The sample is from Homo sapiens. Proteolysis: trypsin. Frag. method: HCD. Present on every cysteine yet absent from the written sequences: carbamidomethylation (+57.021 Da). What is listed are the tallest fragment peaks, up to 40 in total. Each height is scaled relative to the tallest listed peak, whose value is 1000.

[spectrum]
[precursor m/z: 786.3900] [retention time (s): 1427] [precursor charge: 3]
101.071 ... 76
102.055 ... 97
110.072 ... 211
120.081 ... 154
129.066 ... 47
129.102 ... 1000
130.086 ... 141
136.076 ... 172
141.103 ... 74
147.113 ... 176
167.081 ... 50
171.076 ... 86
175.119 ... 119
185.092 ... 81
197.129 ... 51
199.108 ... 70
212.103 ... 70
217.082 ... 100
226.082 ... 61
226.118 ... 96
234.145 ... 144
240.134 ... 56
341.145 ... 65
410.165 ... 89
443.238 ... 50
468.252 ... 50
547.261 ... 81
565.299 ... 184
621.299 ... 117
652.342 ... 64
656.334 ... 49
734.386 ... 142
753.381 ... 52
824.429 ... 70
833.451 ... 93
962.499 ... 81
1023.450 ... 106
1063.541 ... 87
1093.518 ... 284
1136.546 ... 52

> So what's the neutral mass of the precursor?
2356.148 Da, found by subtracting 1.00728 from the m/z and multiplying the difference by 3.

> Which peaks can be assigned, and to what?
- imm Q, 101.071
- imm E, 102.055
- imm F, 120.081
- y1-H2O, 129.102
- y1-NH3, 130.086
- y1, 147.113
- b2, 226.082
- internal PAG, 226.118
- y2, 234.145
- internal PNE, 341.145
- b4, 410.165
- y4, 468.252
- y10 2+, 547.261
- y5, 565.299
- y6, 652.342
- y7, 753.381
- b10, 1023.450
- y10, 1093.518
- b11, 1136.546

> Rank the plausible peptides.
[-17.0265]-QNSPAGNKENIKPNETSPSFSK
Confidence: 90%